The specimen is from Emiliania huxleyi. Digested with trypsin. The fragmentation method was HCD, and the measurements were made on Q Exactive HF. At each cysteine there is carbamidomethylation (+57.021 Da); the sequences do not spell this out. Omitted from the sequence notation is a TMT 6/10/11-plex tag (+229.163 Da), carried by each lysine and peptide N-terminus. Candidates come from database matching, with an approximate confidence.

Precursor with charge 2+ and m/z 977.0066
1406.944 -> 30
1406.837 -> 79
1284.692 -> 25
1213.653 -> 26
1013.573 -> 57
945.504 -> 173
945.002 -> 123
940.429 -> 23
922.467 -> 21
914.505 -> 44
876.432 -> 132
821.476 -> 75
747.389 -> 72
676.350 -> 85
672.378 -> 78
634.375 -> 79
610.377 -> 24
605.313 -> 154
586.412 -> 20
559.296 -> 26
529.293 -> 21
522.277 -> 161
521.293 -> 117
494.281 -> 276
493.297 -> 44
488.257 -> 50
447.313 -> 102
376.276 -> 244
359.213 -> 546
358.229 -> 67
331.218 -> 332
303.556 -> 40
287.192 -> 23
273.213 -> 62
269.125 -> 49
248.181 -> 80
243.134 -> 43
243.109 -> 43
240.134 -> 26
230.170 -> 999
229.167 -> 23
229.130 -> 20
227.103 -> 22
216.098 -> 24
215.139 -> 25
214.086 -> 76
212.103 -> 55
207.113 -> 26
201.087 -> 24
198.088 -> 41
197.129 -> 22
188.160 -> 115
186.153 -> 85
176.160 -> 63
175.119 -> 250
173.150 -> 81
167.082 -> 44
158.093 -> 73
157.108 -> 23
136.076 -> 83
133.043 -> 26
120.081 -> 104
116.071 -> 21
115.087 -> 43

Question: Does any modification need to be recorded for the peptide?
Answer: Yes - oxidation on M3.

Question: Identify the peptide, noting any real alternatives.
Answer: EYM(+15.99)AAEVLELAGNAAR
Probability: 99%

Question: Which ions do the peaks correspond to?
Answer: 175.12 is y1, 488.26 is y5, 559.30 is y6, 672.38 is y7, 914.51 is y9, 1013.57 is y10, 1213.65 is y12, 1284.69 is y13, 359.21 is b1, 522.28 is b2, 940.43 is b6, 157.11 is y1-H2O, 158.09 is y1-NH3, 229.13 is y2-NH3, 605.31 is b3-CH4SO, 676.35 is b4-CH4SO, 747.39 is b5-CH4SO, 876.43 is b6-CH4SO, 331.22 is a1, 494.28 is a2, 945.00 is p-CH4SO++, 243.11 is int. AGN, 136.08 is Y immonium, 230.17 is whole tag, 945.50 is p-CH4SO++ M+1

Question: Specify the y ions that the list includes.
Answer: y1, y5, y6, y7, y9, y10, y12 and y13.

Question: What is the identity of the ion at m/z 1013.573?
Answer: The signal at m/z 1013.573 is annotated y10: the last 10 residues (VLELAGNAAR), charge 1+.